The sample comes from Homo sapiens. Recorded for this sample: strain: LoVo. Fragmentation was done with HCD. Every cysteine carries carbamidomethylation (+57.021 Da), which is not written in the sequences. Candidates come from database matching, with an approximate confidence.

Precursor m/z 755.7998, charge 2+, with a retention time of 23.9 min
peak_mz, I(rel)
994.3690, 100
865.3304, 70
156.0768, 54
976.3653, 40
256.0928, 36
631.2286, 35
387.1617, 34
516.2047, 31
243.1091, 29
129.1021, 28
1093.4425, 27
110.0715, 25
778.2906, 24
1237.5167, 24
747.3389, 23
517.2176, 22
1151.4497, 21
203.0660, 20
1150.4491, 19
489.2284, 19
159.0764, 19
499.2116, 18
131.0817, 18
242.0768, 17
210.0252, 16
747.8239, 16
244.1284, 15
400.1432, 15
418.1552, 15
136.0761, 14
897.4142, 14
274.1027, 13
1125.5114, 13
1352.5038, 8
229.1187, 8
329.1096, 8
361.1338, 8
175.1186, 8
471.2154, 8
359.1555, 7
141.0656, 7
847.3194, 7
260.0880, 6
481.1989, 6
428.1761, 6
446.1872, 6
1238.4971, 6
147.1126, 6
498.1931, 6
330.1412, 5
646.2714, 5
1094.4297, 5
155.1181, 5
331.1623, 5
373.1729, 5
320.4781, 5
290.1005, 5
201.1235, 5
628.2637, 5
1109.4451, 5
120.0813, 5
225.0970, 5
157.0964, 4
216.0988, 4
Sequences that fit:
* ASDSGVESFDEGSSH (confidence 0.99)
Modified residues: none
Intensity explained: 83%
Bonds covered: 13 of 14
Organism: Homo sapiens
Order not shown by the fragments: A1-S2
Marked peaks: 110.07 -> Imm-H | 120.08 -> Imm-F | 129.10 -> int. GV-CO | 131.08 -> a2+ | 141.07 -> b2-H2O+ | 156.08 -> y1+ | 157.10 -> int. GV | 159.08 -> b2+ | 201.12 -> int. VE-CO | 203.07 -> int. SD | 225.10 -> y2-H2O+ | 229.12 -> int. VE | 242.08 -> int. DSG-H2O | 243.11 -> y2+ | 244.13 -> int. SGV | 256.09 -> b3-H2O+ | 260.09 -> int. DSG | 274.10 -> b3+ | 330.14 -> y3+ | 359.16 -> int. DSGV | 361.13 -> b4+ | 373.17 -> int. SGVE | 387.16 -> y4+ | 400.14 -> b5-H2O+ | 418.16 -> b5+ | 489.23 -> a6+ | 498.19 -> y5-H2O+ | 499.21 -> b6-H2O+ | 516.20 -> y5+ | 517.22 -> b6+ | 628.26 -> b7-H2O+ | 631.23 -> y6+ | 646.27 -> b7+ | 778.29 -> y7+ | 847.32 -> y8-H2O+ | 865.33 -> y8+ | 976.37 -> y9-H2O+ | 994.37 -> y9+ | 1093.44 -> y10+ | 1150.45 -> y11+ | 1151.45 -> y11+ isotope | 1237.52 -> y12+ | 1352.50 -> y13+